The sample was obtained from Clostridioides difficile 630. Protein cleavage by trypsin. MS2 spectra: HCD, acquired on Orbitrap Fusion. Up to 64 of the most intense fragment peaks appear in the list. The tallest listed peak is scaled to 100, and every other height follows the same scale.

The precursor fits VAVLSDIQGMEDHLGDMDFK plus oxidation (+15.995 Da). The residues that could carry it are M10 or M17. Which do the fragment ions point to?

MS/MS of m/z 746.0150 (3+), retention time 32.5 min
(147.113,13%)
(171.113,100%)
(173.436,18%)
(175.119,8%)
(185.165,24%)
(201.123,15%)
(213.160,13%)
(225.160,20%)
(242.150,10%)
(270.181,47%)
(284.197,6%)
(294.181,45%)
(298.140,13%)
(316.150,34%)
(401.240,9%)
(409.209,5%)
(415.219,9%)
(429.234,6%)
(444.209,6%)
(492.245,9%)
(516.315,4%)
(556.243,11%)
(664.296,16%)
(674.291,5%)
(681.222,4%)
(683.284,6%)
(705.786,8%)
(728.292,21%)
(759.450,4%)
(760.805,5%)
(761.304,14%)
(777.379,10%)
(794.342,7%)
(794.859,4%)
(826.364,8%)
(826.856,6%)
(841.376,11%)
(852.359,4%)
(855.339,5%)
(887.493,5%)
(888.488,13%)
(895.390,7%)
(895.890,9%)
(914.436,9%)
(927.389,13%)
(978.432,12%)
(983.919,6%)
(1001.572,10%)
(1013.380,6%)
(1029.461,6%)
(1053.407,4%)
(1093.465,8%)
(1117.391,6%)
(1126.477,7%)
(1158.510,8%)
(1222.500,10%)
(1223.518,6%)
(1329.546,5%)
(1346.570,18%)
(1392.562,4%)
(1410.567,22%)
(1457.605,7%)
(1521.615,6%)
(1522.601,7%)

Putting the modification on M17 matches y6 at 728.292, y7 at 841.376 and y8 at 978.432; putting it on M10 does not. Result: site M17, VAVLSDIQGMEDHLGDM(ox)DFK.

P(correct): 99%
Peak annotations: 147.113: y1 | 171.113: b2 | 185.165: int(VL-CO) | 201.123: int(LS) | 213.160: int(VL) | 242.150: int(IQ) | 270.181: b3 | 284.197: int(AVL) | 294.181: y2 | 298.140: int(LSD-H2O) | 316.150: int(LSD) | 409.209: y3 | 415.219: int(VLSD) | 429.234: int(LSDI) | 444.209: int(SDIQ) | 492.245: y4-CH4SO | 556.243: y4 | 664.296: y6-CH4SO | 705.786: y12 2+ | 728.292: y6 | 760.805: y13-H2O 2+ | 761.304: y13-NH3 2+ | 777.379: y7-CH4SO | 826.364: y14 2+ | 841.376: y7 | 895.390: y16-CH4SO 2+ | 895.890: y16-CH4SO 2+ iso1 | 914.436: y8-CH4SO | 927.389: y16 2+ | 978.432: y8 | 1029.461: y9-CH4SO | 1093.465: y9 | 1158.510: y10-CH4SO | 1222.500: y10 | 1346.570: y12-CH4SO | 1392.562: y12-H2O | 1410.567: y12